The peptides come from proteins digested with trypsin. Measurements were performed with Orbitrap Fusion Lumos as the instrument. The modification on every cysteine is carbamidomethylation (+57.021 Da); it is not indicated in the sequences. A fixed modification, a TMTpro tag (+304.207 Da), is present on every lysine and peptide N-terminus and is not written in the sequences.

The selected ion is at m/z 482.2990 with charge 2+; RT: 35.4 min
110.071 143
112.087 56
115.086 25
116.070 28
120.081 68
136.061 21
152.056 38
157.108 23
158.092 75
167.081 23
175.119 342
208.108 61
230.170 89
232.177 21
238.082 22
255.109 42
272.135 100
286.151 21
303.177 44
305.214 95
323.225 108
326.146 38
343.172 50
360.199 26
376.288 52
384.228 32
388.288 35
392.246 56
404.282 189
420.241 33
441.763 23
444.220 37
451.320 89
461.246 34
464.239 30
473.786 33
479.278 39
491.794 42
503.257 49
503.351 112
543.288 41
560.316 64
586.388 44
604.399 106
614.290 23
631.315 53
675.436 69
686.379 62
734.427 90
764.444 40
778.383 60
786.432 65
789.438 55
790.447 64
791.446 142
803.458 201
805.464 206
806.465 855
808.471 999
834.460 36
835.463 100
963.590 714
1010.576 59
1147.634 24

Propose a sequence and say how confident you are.
VLSGGAR
ID confidence: 0.95
Alternatives: -

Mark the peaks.
imm. R-NH3 112.087, y1-H2O 157.108, y1-NH3 158.092, y1 175.119, y3-NH3 286.151, y3 303.177, tag ion 305.214, y4-NH3 343.172, y4 360.199, a1 376.288, b1 404.282, precursor-NH3++ 473.786, y6-NH3 543.288, y6 560.316, b3-H2O 586.388, b3 604.399, precursor 963.590